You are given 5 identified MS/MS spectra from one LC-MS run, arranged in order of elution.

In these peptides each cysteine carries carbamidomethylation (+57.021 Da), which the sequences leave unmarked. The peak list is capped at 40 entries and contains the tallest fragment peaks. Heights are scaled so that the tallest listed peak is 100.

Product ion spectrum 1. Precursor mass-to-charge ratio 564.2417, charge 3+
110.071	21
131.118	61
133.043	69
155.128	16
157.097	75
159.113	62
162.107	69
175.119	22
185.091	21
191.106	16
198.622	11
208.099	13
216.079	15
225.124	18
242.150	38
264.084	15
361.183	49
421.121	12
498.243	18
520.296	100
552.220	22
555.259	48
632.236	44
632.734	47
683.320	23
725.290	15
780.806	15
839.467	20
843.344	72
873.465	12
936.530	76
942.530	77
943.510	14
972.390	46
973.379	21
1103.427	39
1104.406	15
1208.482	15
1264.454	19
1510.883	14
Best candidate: IQSVCMECQGHGER [99%]
Assignments:
110.071	21	immonium H
131.118	61	n/a
133.043	69	immonium C(cam)
155.128	16	n/a
157.097	75	n/a
159.113	62	n/a
162.107	69	n/a
175.119	22	y1
185.091	21	n/a
191.106	16	n/a
198.622	11	n/a
208.099	13	n/a
216.079	15	n/a
225.124	18	b2-NH3
242.150	38	b2
264.084	15	n/a
361.183	49	y3
421.121	12	int CME
498.243	18	y4
520.296	100	n/a
552.220	22	y9²⁺
555.259	48	y5
632.236	44	y10²⁺
632.734	47	y10²⁺ isotope
683.320	23	y6
725.290	15	y12²⁺
780.806	15	y13-NH3²⁺
839.467	20	n/a
843.344	72	y7
873.465	12	n/a
936.530	76	n/a
942.530	77	n/a
943.510	14	n/a
972.390	46	y8
973.379	21	n/a
1103.427	39	y9
1104.406	15	n/a
1208.482	15	n/a
1264.454	19	n/a
1510.883	14	n/a

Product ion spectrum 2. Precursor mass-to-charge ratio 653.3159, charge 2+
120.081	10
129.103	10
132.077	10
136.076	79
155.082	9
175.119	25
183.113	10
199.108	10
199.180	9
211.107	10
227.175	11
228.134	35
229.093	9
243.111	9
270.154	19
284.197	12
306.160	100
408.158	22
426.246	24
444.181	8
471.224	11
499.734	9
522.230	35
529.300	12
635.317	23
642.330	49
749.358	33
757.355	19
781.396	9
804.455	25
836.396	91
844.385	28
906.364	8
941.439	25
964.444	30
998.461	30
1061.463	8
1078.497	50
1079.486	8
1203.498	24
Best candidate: INNQSNLTDMR [99%]
Assignments:
120.081	10	n/a
129.103	10	n/a
132.077	10	n/a
136.076	79	n/a
155.082	9	n/a
175.119	25	y1
183.113	10	n/a
199.108	10	n/a
199.180	9	n/a
211.107	10	b2-NH3
227.175	11	n/a
228.134	35	b2
229.093	9	int NN
243.111	9	int NQ
270.154	19	n/a
284.197	12	n/a
306.160	100	y2
408.158	22	n/a
426.246	24	n/a
444.181	8	int NNQS
471.224	11	n/a
499.734	9	n/a
522.230	35	y4
529.300	12	n/a
635.317	23	y5
642.330	49	n/a
749.358	33	y6
757.355	19	n/a
781.396	9	n/a
804.455	25	n/a
836.396	91	y7
844.385	28	n/a
906.364	8	n/a
941.439	25	n/a
964.444	30	y8
998.461	30	n/a
1061.463	8	y9-NH3
1078.497	50	y9
1079.486	8	n/a
1203.498	24	n/a

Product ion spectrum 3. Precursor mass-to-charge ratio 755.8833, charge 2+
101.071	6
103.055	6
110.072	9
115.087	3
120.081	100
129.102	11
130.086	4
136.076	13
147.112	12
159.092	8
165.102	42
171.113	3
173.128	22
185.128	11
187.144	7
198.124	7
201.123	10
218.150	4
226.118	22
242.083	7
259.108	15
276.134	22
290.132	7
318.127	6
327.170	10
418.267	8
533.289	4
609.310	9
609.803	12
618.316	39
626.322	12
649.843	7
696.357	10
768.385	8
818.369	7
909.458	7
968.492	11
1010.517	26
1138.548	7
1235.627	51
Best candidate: FQPQTNVYDSLAK [99%]
Assignments:
101.071	6	immonium Q
103.055	6	n/a
110.072	9	n/a
115.087	3	n/a
120.081	100	immonium F
129.102	11	y1-H2O
130.086	4	y1-NH3
136.076	13	immonium Y
147.112	12	y1
159.092	8	n/a
165.102	42	n/a
171.113	3	n/a
173.128	22	n/a
185.128	11	int LA
187.144	7	n/a
198.124	7	int QP-CO
201.123	10	y2-NH3
218.150	4	y2
226.118	22	int QP
242.083	7	n/a
259.108	15	b2-NH3
276.134	22	b2
290.132	7	n/a
318.127	6	n/a
327.170	10	n/a
418.267	8	y4
533.289	4	y5
609.310	9	y11-H2O²⁺
609.803	12	y11-NH3²⁺
618.316	39	y11²⁺
626.322	12	n/a
649.843	7	n/a
696.357	10	y6
768.385	8	n/a
818.369	7	n/a
909.458	7	y8
968.492	11	n/a
1010.517	26	y9
1138.548	7	n/a
1235.627	51	y11

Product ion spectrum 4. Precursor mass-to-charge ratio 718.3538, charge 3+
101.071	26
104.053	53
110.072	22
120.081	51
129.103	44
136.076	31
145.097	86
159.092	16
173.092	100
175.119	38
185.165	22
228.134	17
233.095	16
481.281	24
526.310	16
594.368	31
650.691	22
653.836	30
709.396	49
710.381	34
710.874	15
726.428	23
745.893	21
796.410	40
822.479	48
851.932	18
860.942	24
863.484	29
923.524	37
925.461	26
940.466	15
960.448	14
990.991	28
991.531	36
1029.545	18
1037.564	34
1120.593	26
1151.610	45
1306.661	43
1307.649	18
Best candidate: TAMEETAIWEQHTVTLHR [99%]
Assignments:
101.071	26	immonium Q
104.053	53	immonium M
110.072	22	immonium H
120.081	51	n/a
129.103	44	n/a
136.076	31	n/a
145.097	86	a2
159.092	16	immonium W
173.092	100	b2
175.119	38	y1
185.165	22	n/a
228.134	17	n/a
233.095	16	n/a
481.281	24	n/a
526.310	16	y4
594.368	31	n/a
650.691	22	n/a
653.836	30	y10²⁺
709.396	49	y6-NH3
710.381	34	y11²⁺
710.874	15	n/a
726.428	23	y6
745.893	21	y12²⁺
796.410	40	y13²⁺
822.479	48	n/a
851.932	18	y14-H2O²⁺
860.942	24	y14²⁺
863.484	29	y7
923.524	37	n/a
925.461	26	y15²⁺
940.466	15	n/a
960.448	14	n/a
990.991	28	y16²⁺
991.531	36	y8
1029.545	18	n/a
1037.564	34	n/a
1120.593	26	y9
1151.610	45	n/a
1306.661	43	y10
1307.649	18	n/a

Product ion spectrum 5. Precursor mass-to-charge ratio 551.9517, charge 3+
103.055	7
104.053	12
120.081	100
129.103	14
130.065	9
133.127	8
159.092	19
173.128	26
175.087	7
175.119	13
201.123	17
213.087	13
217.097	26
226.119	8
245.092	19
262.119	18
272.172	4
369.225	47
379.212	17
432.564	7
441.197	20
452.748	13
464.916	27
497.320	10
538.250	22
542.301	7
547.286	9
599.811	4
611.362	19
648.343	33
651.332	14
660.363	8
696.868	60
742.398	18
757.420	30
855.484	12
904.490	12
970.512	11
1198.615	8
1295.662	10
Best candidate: FNPPDLDIMNKPPR [99%]
Assignments:
103.055	7	n/a
104.053	12	immonium M
120.081	100	immonium F
129.103	14	n/a
130.065	9	n/a
133.127	8	n/a
159.092	19	n/a
173.128	26	n/a
175.087	7	n/a
175.119	13	y1
201.123	17	n/a
213.087	13	int PD
217.097	26	n/a
226.119	8	n/a
245.092	19	b2-NH3
262.119	18	b2
272.172	4	y2
369.225	47	y3
379.212	17	n/a
432.564	7	y11³⁺
441.197	20	int PDLD
452.748	13	n/a
464.916	27	y12³⁺
497.320	10	y4
538.250	22	int PPDLD
542.301	7	y9²⁺
547.286	9	n/a
599.811	4	y10²⁺
611.362	19	y5
648.343	33	y11²⁺
651.332	14	int PPDLDI
660.363	8	n/a
696.868	60	y12²⁺
742.398	18	y6
757.420	30	n/a
855.484	12	y7
904.490	12	n/a
970.512	11	y8
1198.615	8	y10
1295.662	10	y11

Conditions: The analysed material came from Homo sapiens. Sample conditions: material: cultured cells; method: SILAC triplex (light, medium, heavy), Q Exactive HCD DDA; mixed cell types: embryonic stem cells, embryonic stem cell-derived MSC, bone marrow-derived MSC; extract: cytosolic protein fraction; fraction: 5. Fragmentation type: HCD.